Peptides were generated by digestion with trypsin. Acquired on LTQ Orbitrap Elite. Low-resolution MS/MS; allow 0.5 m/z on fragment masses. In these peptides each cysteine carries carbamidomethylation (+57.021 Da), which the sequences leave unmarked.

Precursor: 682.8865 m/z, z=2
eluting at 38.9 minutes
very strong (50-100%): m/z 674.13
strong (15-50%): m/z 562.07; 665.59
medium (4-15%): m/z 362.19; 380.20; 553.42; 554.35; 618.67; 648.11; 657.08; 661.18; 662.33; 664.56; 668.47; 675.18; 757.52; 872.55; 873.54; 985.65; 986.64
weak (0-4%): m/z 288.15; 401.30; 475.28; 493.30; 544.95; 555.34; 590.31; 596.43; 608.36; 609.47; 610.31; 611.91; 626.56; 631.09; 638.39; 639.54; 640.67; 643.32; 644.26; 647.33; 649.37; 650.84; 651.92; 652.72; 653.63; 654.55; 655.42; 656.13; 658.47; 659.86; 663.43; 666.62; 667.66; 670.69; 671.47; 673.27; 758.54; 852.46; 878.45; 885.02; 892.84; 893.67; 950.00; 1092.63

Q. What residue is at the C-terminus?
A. Arginine [R].

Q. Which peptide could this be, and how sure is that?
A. ELHLDNNKLLR, high

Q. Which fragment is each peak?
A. 362.19 [b3-H2O], 380.20 [b3], 401.30 [y3], 493.30 [b4], 562.07 [y9++], 590.31 [b5-H2O], 608.36 [b5], 618.67 [y10++], 643.32 [y5], 644.26 [y5 iso1], 674.13 [precursor-H2O++], 757.52 [y6], 758.54 [y6 iso1], 872.55 [y7], 873.54 [y7 iso1], 985.65 [y8], 986.64 [y8 iso1]

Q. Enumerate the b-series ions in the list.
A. b3, b4 and b5.